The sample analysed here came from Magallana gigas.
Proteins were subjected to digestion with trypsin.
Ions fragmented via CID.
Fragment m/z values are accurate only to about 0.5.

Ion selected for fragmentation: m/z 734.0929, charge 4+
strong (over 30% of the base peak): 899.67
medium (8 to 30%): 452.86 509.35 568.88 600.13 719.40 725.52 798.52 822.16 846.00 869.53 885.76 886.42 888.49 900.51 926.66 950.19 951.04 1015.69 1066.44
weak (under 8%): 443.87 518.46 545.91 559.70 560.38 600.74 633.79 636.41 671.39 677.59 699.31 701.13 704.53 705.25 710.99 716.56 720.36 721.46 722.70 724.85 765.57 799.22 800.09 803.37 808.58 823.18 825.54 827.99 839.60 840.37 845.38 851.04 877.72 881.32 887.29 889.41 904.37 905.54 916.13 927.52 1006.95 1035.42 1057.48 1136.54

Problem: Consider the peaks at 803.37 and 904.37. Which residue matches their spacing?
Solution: The distance between the peaks is 101.00, which fits the residue mass of threonine (T), 101.05.

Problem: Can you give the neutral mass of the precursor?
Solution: 2932.342 Da; that is (m/z − 1.00728) times 4.

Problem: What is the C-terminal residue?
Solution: K (lysine).

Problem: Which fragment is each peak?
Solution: b8 2+ at 452.86, b4 at 560.38, b10 2+ at 568.88, b5-NH3 or y17 3+ at 600.13, y14 2+ at 765.57, b7 at 803.37, y16 2+ at 851.04, b8-H2O at 886.42, b8-H2O isotope at 887.29, y17 2+ at 899.67, b8 at 904.37, y18 2+ at 950.19, y19 2+ at 1015.69, b9 at 1035.42, y20 2+ at 1066.44, b10 at 1136.54

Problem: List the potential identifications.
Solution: HMQYGSVTMTPGNPDSITHAFAAEDKK (very high)

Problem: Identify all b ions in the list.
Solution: b4, b7, b8, b9 and b10.

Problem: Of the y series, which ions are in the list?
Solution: y14, y16, y17, y18, y19 and y20.